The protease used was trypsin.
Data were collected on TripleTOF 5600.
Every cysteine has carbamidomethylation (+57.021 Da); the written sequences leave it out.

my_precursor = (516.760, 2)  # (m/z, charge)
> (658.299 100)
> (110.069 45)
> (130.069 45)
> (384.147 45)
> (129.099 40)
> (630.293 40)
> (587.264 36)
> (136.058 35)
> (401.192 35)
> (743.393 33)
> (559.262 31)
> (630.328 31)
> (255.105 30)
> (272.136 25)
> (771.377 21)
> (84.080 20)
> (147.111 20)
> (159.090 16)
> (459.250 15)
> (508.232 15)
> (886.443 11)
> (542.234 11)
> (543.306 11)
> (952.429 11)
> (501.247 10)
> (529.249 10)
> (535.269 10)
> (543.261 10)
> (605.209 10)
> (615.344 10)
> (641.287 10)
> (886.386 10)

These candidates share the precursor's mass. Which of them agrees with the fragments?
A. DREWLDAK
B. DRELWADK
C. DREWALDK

C - DREWALDK. The b and y ions that match come to 4 for A, 4 for B and 6 for C.

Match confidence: very high
Labelled peaks:
  658.299 b5+
  384.147 b3-NH3+
  587.264 b4+
  559.262 a4+
  255.105 b2-NH3+
  272.136 b2+
  771.377 b6+
  147.111 y1+
  159.090 immonium W
  459.250 y7++